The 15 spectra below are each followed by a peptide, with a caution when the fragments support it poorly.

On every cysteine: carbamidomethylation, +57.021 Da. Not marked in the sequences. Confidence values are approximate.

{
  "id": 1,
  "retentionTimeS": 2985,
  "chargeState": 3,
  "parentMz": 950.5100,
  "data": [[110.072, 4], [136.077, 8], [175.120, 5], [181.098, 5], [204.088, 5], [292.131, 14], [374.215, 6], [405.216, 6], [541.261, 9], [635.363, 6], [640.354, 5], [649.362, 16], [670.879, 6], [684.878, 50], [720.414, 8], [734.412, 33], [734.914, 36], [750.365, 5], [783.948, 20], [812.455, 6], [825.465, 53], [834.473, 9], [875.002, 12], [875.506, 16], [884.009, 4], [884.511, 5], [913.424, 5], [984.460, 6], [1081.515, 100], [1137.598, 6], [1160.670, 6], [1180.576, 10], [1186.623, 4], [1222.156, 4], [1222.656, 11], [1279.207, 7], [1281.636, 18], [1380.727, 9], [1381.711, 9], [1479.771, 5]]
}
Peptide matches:
1. TAEAYLGKKVTHAVVTVPAYFNDAQR - 90%
Theoretical neutral mass: 2848.4872 Da | Protein's organism: Homo sapiens
Interpreted peaks: 1081.515 is y9, 1281.636 is y11, 1180.576 is y10, 541.261 is y9++, 136.077 is imm. Y, 374.215 is y3, 984.460 is y8, 405.216 is int AYLG, 1479.771 is y13, 913.424 is y7, 750.365 is y6, 175.120 is y1, 110.072 is imm. H

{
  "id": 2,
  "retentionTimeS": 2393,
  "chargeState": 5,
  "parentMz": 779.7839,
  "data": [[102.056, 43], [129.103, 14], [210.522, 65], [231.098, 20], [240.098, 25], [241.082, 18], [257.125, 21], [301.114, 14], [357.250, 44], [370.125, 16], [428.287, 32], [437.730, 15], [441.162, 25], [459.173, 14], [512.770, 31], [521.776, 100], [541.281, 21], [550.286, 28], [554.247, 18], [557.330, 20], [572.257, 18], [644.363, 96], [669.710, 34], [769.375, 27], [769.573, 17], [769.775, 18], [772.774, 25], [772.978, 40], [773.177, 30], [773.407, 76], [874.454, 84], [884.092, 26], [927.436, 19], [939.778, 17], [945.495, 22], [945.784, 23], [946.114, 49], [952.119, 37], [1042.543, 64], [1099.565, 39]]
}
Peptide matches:
1. [Acetyl]-EATKEEEAIKEEVVKEPKDEAQNEGPATESEAPLK - 90%
Theoretical neutral mass: 3893.8906 Da | Protein's organism: Homo sapiens
Interpreted peaks: 521.776 is y10++, 644.363 is y6, 874.454 is y8, 773.407 is y7, 1042.543 is y10, 357.250 is y3, 102.056 is imm. E, 1099.565 is y11, 428.287 is y4, 512.770 is y10-H2O++, 550.286 is y11++, 945.495 is y9, 541.281 is y11-H2O++, 557.330 is y5, 231.098 is int TE, 437.730 is y8++, 129.103 is y1-H2O, 459.173 is int EEEA, 301.114 is int NEG

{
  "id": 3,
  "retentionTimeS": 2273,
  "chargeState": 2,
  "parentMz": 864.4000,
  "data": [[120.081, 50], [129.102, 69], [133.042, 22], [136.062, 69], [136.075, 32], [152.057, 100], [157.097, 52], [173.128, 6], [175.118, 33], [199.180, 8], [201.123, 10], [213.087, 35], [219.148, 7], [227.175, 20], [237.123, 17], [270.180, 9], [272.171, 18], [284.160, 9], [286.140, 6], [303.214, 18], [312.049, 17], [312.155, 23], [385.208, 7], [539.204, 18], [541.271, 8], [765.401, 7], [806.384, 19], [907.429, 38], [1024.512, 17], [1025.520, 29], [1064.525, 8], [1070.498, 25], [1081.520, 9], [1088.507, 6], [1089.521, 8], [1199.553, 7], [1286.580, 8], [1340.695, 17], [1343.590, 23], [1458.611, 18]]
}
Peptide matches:
1. [Carbamyl]-LLDGSEYTCDVEKR - 99%
Theoretical neutral mass: 1726.7832 Da | Protein's organism: Homo sapiens
Interpreted peaks: 129.102 is a1, 157.097 is b1, 907.429 is y7, 175.118 is y1, 136.075 is imm. Y, 1070.498 is y8, 1343.590 is y11, 133.042 is imm. C(cam), 806.384 is y6, 1458.611 is y12, 303.214 is y2, 270.180 is b2, 1286.580 is y10, 385.208 is b3, 1199.553 is y9, 286.140 is int LDG

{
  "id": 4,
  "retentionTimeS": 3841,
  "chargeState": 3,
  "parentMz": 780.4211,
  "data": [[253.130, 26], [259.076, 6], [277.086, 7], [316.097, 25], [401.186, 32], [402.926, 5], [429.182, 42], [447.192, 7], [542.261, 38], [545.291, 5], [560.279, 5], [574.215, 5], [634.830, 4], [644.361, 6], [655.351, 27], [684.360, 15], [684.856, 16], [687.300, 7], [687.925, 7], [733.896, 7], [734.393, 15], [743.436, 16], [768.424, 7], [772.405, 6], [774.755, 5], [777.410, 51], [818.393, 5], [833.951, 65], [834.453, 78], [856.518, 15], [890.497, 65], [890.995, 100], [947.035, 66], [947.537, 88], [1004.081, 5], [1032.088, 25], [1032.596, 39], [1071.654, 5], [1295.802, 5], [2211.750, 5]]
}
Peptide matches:
1. EM[Oxidation]GLLLLSVVVTSRPEAFQPH - 90%
Theoretical neutral mass: 2338.2355 Da | Protein's organism: Homo sapiens
Interpreted peaks: 890.995 is y16++ isotope, 947.537 is y17++ isotope, 834.453 is y15++ isotope, 947.035 is y17++, 833.951 is y15++, 890.497 is y16++, 777.410 is y14++, 429.182 is b4-H2O, 1032.596 is y19++ isotope, 542.261 is b5-H2O, 655.351 is b6-H2O, 253.130 is y2, 316.097 is b3-H2O, 1032.088 is y19++, 684.856 is y12++ isotope, 684.360 is y12++, 447.192 is b4, 277.086 is b2, 733.896 is y13++, 259.076 is b2-H2O, 560.279 is b5, 634.830 is y11++

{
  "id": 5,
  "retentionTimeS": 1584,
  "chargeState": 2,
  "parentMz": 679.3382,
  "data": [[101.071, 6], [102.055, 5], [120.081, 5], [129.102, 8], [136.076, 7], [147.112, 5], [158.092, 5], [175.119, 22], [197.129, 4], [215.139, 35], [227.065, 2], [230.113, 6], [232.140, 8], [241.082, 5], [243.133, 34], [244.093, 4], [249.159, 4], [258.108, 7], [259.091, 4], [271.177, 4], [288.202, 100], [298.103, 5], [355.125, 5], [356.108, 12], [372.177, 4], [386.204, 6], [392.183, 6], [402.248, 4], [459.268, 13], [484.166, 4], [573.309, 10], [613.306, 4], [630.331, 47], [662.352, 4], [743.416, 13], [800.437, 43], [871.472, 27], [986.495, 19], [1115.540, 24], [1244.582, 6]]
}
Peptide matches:
1. IEEDAGLGNGGLGR - 99%
Theoretical neutral mass: 1356.6634 Da
Interpreted peaks: 630.331 is y7, 800.437 is y9, 215.139 is a2, 243.133 is b2, 871.472 is y10, 1115.540 is y12, 175.119 is y1, 986.495 is y11, 459.268 is y5, 743.416 is y8, 573.309 is y6, 232.140 is y2, 1244.582 is y13, 241.082 is int EE-H2O, 158.092 is y1-NH3, 102.055 is imm. E, 372.177 is b3, 613.306 is y7-NH3, 259.091 is int EE, 244.093 is int DAG, 402.248 is y4

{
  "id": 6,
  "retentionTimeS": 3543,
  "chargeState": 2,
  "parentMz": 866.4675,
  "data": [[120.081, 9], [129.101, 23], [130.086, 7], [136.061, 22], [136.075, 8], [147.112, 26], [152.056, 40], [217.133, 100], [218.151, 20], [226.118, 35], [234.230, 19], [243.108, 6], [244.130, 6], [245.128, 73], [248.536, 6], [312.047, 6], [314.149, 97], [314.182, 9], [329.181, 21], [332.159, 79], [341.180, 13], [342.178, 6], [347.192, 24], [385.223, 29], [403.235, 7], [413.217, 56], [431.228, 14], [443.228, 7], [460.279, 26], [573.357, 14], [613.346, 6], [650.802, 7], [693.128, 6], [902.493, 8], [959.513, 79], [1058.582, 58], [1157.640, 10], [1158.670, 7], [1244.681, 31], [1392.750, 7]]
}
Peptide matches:
1. [Carbamyl]-SIPFSVVGSNQLIEAK - 99%
Theoretical neutral mass: 1730.9203 Da | Protein's organism: Homo sapiens
Interpreted peaks: 314.149 is int PFS-H2O, 332.159 is int PFS, 959.513 is y9, 1058.582 is y10, 226.118 is b2-H2O, 1244.681 is y12, 460.279 is y4, 147.112 is y1, 347.192 is y3, 129.101 is y1-H2O, 329.181 is y3-H2O, 218.151 is y2, 431.228 is int PFSV, 573.357 is y5, 341.180 is b3, 1157.640 is y11, 120.081 is imm. F, 902.493 is y8, 130.086 is y1-NH3, 244.130 is b2

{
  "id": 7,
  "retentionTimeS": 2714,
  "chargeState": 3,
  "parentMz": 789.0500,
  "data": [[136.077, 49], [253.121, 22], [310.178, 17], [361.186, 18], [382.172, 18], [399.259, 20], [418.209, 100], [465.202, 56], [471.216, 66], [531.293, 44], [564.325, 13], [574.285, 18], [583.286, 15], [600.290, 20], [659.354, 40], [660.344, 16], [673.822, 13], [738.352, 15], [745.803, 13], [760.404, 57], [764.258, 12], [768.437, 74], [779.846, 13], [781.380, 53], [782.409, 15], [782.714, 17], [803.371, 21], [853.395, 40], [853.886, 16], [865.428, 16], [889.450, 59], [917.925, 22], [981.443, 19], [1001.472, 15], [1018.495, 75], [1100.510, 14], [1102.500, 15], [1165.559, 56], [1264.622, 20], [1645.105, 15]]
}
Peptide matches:
1. LSADVLGRCQVFEETQIGGER with an M+1 precursor - 40%
2. LSADVLGR[Deamidated]CQVFEETQIGGER - 25%
3. LSADVLGRCQ[Deamidated]VFEETQIGGER - 25%
Protein's organism: Homo sapiens
Interpreted peaks, assuming the first: 418.209 is y4, 1018.495 is y9, 889.450 is y8, 760.404 is y7, 1165.559 is y10, 531.293 is y5, 659.354 is y6, 1264.622 is y11, 574.285 is y10-H2O++, 361.186 is y3, 583.286 is y10++, 1001.472 is y9-NH3

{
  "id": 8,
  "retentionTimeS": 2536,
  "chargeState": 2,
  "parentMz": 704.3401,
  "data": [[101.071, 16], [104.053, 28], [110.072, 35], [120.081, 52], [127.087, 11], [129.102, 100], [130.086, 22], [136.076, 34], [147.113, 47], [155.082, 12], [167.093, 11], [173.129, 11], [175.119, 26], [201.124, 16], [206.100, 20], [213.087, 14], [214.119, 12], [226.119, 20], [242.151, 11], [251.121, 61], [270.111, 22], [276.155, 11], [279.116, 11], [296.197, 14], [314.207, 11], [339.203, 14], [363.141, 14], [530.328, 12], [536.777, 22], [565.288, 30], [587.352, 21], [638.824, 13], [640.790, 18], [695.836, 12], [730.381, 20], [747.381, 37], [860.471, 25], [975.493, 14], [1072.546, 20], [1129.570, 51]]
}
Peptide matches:
1. MFGPDICGPGTKK - 99%
Theoretical neutral mass: 1406.6686 Da | Protein's organism: Homo sapiens
Interpreted peaks: 129.102 is y1-H2O, 251.121 is a2, 120.081 is imm. F, 1129.570 is y11, 147.113 is y1, 747.381 is y7, 565.288 is y11++, 104.053 is imm. M, 860.471 is y8, 270.111 is int GPD, 536.777 is y10++, 130.086 is y1-NH3, 587.352 is y6, 1072.546 is y10, 213.087 is int PD, 975.493 is y9, 638.824 is y12++, 695.836 is precursor-NH3++, 530.328 is y5, 155.082 is int GP, 127.087 is int GP-CO, 279.116 is b2

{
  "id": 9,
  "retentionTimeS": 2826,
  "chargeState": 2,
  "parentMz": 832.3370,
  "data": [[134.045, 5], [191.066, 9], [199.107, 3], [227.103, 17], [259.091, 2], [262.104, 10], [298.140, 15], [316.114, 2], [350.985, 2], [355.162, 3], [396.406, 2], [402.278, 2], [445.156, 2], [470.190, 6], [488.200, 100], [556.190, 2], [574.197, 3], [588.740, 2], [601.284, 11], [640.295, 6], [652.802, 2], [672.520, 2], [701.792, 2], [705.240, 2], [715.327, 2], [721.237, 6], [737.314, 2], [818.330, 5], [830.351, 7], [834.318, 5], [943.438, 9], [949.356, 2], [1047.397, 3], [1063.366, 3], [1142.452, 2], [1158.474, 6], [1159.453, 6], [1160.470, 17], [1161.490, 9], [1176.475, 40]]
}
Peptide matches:
1. ADEEEM[Oxidation]LDNLPEAGD - 99%
Theoretical neutral mass: 1662.6567 Da | Protein's organism: Homo sapiens
Interpreted peaks: 488.200 is y5, 1176.475 is b10, 227.103 is int PE, 298.140 is int PEA, 601.284 is y6, 262.104 is y3, 943.438 is y9, 191.066 is y2, 830.351 is y8, 470.190 is y5-H2O, 1159.453 is b10-NH3, 721.237 is b6, 834.318 is b7, 134.045 is y1, 355.162 is int PEAG, 199.107 is int PE-CO, 574.197 is b5, 715.327 is y7, 316.114 is b3, 445.156 is b4, 556.190 is b5-H2O, 259.091 is int EE

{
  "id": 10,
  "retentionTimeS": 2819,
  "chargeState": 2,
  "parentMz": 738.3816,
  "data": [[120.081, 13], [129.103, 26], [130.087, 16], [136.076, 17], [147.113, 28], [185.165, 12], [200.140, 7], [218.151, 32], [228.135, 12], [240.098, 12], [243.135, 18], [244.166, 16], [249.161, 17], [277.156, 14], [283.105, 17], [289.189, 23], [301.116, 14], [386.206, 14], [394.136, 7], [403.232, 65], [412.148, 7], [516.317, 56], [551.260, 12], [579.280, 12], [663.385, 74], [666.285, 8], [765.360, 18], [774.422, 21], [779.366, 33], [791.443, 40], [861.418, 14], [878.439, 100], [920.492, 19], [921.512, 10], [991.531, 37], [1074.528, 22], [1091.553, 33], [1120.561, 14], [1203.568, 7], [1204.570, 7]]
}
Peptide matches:
1. [Carbamyl]-VLEGNEQFINAAK - 99%
Theoretical neutral mass: 1474.7416 Da
Interpreted peaks: 663.385 is y6, 403.232 is y4, 516.317 is y5, 791.443 is y7, 1091.553 is y10, 218.151 is y2, 147.113 is y1, 129.103 is y1-H2O, 289.189 is y3, 1074.528 is y10-NH3, 774.422 is y7-NH3, 920.492 is y8, 243.135 is int LE, 283.105 is int EGN-H2O, 130.087 is y1-NH3, 386.206 is y4-NH3, 301.116 is int EGN, 120.081 is imm. F, 228.135 is int IN, 1204.570 is y11-NH3 isotope, 1203.568 is y11-NH3, 200.140 is y2-H2O

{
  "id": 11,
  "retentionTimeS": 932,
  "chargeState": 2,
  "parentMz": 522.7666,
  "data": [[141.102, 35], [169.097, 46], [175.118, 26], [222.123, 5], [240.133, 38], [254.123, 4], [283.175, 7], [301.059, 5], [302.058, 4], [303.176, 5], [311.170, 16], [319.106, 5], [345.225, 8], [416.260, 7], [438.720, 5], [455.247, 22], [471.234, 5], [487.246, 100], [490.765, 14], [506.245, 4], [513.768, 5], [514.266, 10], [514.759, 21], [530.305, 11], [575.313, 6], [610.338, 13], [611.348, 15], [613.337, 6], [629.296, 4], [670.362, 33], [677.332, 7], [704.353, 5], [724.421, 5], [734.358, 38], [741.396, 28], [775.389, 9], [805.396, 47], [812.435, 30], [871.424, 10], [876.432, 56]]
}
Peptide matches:
1. APAAGM[Oxidation]NAAVR - 99%
Theoretical neutral mass: 1043.5182 Da
Interpreted peaks: 487.246 is y10++, 876.432 is y9, 805.396 is y8, 169.097 is b2, 240.133 is b3, 734.358 is y7, 141.102 is a2, 670.362 is y7-CH4SO, 812.435 is y9-CH4SO, 741.396 is y8-CH4SO, 175.118 is y1, 455.247 is y10-CH4SO++, 311.170 is b4, 490.765 is precursor-CH4SO++, 530.305 is y5, 345.225 is y3, 416.260 is y4, 283.175 is a4, 677.332 is y6, 613.337 is y6-CH4SO, 438.720 is y9++, 319.106 is int GM[Oxidation]N, 222.123 is b3-H2O

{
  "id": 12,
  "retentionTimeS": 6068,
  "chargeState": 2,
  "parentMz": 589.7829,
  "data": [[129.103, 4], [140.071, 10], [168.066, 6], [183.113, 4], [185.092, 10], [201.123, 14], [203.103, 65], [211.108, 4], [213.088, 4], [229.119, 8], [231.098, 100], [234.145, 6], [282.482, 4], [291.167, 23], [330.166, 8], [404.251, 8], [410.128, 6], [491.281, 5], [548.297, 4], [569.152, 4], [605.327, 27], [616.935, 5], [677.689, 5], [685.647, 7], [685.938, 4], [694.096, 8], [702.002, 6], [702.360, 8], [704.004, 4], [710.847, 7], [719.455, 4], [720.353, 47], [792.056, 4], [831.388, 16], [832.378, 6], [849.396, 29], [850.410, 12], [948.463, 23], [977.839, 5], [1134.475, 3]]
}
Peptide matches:
1. TEVEN[Deamidated]GGSLGSK - 99%
Theoretical neutral mass: 1177.5463 Da | Protein's organism: Homo sapiens
Interpreted peaks: 231.098 is b2, 203.103 is a2, 720.353 is y8, 849.396 is y9, 605.327 is y7, 948.463 is y10, 291.167 is y3, 831.388 is y9-H2O, 201.123 is int SL, 229.119 is int EV, 330.166 is b3, 404.251 is y4, 234.145 is y2, 491.281 is y5, 183.113 is int SL-H2O, 129.103 is y1-H2O, 213.088 is b2-H2O, 211.108 is int EV-H2O

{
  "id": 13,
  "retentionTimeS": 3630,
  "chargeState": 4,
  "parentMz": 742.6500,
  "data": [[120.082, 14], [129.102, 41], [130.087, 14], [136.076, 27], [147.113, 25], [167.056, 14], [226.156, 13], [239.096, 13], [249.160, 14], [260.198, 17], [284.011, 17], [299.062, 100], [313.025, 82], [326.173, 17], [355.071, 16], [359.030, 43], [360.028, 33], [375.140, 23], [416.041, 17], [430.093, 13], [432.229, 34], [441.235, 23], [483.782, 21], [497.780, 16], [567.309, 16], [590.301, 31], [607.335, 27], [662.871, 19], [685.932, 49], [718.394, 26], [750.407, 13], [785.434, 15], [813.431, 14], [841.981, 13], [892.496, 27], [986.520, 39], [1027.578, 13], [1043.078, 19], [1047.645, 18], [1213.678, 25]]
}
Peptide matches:
1. MLFSLKYLGMTLVEQPKGEELSAAAIK - 90%
Theoretical neutral mass: 2966.5861 Da | Protein's organism: Homo sapiens
Interpreted peaks: 129.102 is y1-H2O, 986.520 is y19++, 892.496 is y17++, 136.076 is imm. Y, 607.335 is y12++, 1213.678 is y12, 147.113 is y1, 1043.078 is y20++, 662.871 is y13-NH3++, 260.198 is y2, 785.434 is y15++, 130.087 is y1-NH3, 120.082 is imm. F, 841.981 is y16++

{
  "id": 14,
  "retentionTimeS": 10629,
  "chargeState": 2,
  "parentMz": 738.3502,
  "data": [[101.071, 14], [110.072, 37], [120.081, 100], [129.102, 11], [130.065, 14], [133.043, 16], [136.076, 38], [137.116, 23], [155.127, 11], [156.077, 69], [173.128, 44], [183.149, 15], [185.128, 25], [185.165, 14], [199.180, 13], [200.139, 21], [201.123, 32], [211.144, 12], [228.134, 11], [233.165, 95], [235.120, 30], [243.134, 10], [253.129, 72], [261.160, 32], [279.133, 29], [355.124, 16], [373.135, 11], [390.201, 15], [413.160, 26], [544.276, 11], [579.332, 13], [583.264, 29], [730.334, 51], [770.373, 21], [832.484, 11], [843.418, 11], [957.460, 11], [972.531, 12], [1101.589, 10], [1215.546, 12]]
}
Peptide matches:
1. FIQ[Deamidated]ENIFGICPH - 99%
Theoretical neutral mass: 1474.6915 Da | Protein's organism: Homo sapiens
Interpreted peaks: 120.081 is imm. F, 233.165 is a2, 253.129 is y2, 156.077 is y1, 730.334 is y6, 110.072 is imm. H, 261.160 is b2, 235.120 is y2-H2O, 583.264 is y5, 413.160 is y3, 200.139 is int NI-CO, 133.043 is imm. C(cam), 355.124 is int Q[Deamidated]EN-H2O, 390.201 is b3, 1215.546 is y10, 843.418 is y7, 957.460 is y8, 228.134 is int NI, 373.135 is int Q[Deamidated]EN, 243.134 is int IQ[Deamidated]

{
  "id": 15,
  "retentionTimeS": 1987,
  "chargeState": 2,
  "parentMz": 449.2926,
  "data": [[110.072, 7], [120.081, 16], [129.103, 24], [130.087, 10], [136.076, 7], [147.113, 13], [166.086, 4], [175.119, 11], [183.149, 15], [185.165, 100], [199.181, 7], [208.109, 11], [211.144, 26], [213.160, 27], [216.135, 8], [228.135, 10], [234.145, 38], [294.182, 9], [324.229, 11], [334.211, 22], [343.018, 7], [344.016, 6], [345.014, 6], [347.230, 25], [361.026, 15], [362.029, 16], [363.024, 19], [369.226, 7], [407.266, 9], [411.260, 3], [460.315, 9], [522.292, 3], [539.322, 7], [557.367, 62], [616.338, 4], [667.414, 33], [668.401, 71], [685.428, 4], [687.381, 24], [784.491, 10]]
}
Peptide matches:
1. IVQPIISK - 99%
Theoretical neutral mass: 896.5695 Da | Protein's organism: Homo sapiens
Interpreted peaks: 185.165 is a2, 668.401 is y6-NH3, 557.367 is y5, 234.145 is y2, 667.414 is y6-H2O, 213.160 is b2, 211.144 is int PI, 347.230 is y3, 129.103 is y1-H2O, 334.211 is y6-H2O++, 183.149 is int PI-CO, 147.113 is y1, 324.229 is int PII, 130.087 is y1-NH3, 784.491 is y7, 228.135 is int VQ, 460.315 is y4, 216.135 is y2-H2O, 685.428 is y6, 411.260 is int PIIS

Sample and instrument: Sample source (organism): Homo sapiens. How were the ions fragmented? By HCD.